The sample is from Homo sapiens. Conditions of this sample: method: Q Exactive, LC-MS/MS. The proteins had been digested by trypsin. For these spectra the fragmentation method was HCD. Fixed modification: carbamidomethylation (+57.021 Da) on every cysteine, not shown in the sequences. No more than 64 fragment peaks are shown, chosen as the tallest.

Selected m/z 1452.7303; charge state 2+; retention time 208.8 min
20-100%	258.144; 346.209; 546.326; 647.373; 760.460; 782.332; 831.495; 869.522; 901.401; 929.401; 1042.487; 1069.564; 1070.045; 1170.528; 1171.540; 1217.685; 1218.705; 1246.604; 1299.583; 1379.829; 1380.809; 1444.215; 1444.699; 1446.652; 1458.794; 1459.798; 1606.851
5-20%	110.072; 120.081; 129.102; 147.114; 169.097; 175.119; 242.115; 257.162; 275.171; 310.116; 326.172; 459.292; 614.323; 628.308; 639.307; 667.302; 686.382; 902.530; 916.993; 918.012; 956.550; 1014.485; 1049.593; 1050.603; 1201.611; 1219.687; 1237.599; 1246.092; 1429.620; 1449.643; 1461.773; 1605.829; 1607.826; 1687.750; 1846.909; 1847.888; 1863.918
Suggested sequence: TLEEGHDFIQEFPGSPAFAALTSIAQK, 0.99
Modifications: none
Theoretical neutral mass: 2903.4341 Da
Precursor mass error: +4.1 ppm
Share of listed intensity explained: 73%
Order not shown by the fragments: T1-H6, P13-S15, P16-A17
Ion assignments: 147.114 [y1] | 275.171 [y2] | 346.209 [y3] | 459.292 [y4] | 546.326 [y5] | 647.373 [y6] | 760.460 [y7] | 831.495 [y8] | 902.530 [y9] | 1049.593 [y10] | 1217.685 [y12] | 1458.794 [y15] | 667.302 [b6] | 782.332 [b7] | 929.401 [b8] | 1042.487 [b9] | 1170.528 [b10] | 1299.583 [b11] | 1446.652 [b12] | 1687.750 [b15] | 129.102 [y1-H2O] | 257.162 [y2-H2O] | 258.144 [y2-NH3] | 326.172 [b3-H2O] | 1429.620 [b12-NH3] | 1171.540 [b22-NH3^2] | 639.307 [a6] | 901.401 [a8] | 1014.485 [a9] | 1444.215 [prec-NH3^2] | 169.097 [int PA] | 242.115 [int PGS] | 310.116 [int GHD] | 110.072 [imm H] | 120.081 [imm F] | 1050.603 [y10 iso1] | 1459.798 [y15 iso1]